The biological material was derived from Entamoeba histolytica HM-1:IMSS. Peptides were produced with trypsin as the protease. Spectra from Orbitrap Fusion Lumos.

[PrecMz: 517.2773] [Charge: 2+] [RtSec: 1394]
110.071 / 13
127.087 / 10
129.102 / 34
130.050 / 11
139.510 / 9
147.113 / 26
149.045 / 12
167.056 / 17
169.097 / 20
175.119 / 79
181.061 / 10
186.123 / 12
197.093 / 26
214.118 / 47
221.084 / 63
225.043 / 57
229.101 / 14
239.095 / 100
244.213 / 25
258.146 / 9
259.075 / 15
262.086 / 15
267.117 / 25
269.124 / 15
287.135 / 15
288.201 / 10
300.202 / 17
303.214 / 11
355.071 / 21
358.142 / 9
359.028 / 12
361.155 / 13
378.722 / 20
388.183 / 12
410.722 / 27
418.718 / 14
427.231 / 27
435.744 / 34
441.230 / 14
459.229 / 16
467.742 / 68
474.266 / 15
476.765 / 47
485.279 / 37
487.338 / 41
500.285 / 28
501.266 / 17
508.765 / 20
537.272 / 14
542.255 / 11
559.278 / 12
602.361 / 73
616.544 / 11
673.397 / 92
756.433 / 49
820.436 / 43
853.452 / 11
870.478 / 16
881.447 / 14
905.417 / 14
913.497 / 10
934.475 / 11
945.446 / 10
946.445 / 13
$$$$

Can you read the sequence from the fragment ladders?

The precursor is at m/z 517.2773, its charge is 2+, and its neutral mass is 1032.540 Da.

The y ladder begins at 19.018 (water plus a proton) and is read from the C-terminus:
y1 175.119: +156.101 = R
y2 303.214: +128.095 = K
y4 487.338: +184.124 = a gap consistent with A + L/I
y5 602.361: +115.023 = D
y6 673.397: +71.036 = A
y7 820.436: +147.039 = M(+15.99)
y8 934.475: +114.039 = N
From the last y ion up to MH+: 99.07 = V

b ladder as read from the N-terminus, with a proton (1.007) as the base:
b2 214.118: +213.111 = a gap consistent with G + R, or N + V
b3 361.155: +147.037 = M(+15.99)

What the steps support is VNM[Oxidation]AD<gap 184.124>KR; they leave the rest open.

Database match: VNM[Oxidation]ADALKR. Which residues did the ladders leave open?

184.124 = AL (calculated 184.121)
The peptide's calculated mass is 1032.539 Da.

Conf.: very strong, 99%
Fragment assignments: 175.12 = y1 | 186.12 = a2 | 197.09 = b2-NH3 | 214.12 = b2 | 303.21 = y2 | 361.16 = b3 | 378.72 = y7-CH4SO^2 | 410.72 = y7^2 | 435.74 = y8-CH4SO^2 | 459.23 = y8-NH3^2 | 467.74 = y8^2 | 485.28 = prec-CH4SO^2 | 487.34 = y4 | 508.77 = prec-NH3^2 | 602.36 = y5 | 673.40 = y6 | 756.43 = y7-CH4SO | 820.44 = y7 | 870.48 = y8-CH4SO | 934.48 = y8